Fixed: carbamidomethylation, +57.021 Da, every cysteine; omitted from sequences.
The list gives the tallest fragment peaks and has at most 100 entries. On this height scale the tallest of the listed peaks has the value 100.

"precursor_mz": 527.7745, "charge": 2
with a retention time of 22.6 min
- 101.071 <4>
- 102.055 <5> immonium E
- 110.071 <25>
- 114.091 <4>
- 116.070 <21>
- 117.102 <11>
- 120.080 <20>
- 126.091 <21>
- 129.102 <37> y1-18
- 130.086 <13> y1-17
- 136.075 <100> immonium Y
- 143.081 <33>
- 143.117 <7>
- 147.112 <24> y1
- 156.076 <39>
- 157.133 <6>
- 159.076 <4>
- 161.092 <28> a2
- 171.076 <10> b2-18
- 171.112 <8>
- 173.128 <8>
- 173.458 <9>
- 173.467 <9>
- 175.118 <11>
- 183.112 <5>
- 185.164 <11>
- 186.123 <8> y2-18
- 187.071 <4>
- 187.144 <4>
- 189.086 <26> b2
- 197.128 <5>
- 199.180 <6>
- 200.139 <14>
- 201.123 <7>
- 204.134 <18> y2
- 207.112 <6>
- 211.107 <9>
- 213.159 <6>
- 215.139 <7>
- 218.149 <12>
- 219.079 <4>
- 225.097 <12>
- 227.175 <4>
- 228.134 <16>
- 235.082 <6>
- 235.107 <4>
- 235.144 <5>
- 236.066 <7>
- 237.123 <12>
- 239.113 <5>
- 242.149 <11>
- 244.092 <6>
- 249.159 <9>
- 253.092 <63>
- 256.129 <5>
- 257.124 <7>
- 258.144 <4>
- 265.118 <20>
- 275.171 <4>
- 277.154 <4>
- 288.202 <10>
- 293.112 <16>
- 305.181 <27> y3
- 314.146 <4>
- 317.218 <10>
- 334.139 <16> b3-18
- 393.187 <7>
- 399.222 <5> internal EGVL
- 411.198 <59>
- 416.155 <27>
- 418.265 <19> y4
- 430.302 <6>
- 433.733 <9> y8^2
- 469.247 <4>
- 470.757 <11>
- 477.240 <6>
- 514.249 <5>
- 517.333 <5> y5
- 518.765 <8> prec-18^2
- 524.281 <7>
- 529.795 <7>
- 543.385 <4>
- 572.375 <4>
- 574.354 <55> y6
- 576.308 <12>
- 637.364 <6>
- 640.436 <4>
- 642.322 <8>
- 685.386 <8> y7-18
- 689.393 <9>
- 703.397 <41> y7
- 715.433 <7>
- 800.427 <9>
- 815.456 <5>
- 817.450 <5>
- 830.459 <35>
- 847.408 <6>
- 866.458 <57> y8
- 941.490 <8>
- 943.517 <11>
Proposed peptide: STYEGVLTGK
Match confidence: very strong
Other possibilities: n/a
Monoisotopic mass: 1053.5342 Da
Precursor mass error: +0.2 ppm
Bonds covered: 8 of 9
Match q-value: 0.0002
Measured neutral mass: 1053.534 Da

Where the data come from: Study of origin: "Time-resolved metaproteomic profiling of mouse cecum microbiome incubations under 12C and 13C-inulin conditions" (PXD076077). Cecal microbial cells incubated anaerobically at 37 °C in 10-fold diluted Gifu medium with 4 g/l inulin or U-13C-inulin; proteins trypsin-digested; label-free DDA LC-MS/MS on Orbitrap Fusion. The peptides result from digestion with trypsin. MS instrument: Orbitrap Fusion | fragmentation: HCD.